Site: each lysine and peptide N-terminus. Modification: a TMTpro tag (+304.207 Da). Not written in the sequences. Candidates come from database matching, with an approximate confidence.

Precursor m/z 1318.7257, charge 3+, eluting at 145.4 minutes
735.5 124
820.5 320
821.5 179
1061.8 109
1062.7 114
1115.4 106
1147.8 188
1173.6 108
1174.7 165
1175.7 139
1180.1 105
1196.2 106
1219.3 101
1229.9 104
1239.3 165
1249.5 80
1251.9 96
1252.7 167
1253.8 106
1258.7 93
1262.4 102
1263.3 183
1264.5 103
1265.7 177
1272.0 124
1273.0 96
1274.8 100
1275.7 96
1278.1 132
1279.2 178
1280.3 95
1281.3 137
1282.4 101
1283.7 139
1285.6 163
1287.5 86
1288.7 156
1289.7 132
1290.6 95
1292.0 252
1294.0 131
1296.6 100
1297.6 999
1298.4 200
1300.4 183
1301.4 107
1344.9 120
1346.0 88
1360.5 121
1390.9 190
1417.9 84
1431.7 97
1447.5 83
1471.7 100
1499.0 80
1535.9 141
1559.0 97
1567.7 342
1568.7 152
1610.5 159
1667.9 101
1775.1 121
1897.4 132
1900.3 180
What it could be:
  TITDVIN(+0.98)IGIGGSDLGPLM(+15.99)VTEALKPYSSGGPR (0.30)
Observed mass: 3953.155 Da
Explained peaks: [(735.5, "b4"), (820.5, "y8"), (821.5, "y8 iso1"), (1062.7, "b7"), (1252.7, "y9"), (1253.8, "y9 iso1"), (1559.0, "b25-H2O^2+"), (1567.7, "b25^2+"), (1610.5, "y29^2+"), (1667.9, "y30^2+"), (1775.1, "b15 or y32^2+")]

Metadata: Taxon: Homo sapiens. Experimental condition: strain: HEK293T; material: cultured cells; extract: AHA-labelled newly synthesized proteins, streptavidin enrichment. Enzyme: trypsin. The peptide ions were fragmented by CID; the mass spectrometer was Orbitrap Fusion Lumos. The fragment scans are low resolution (about ±0.5 m/z).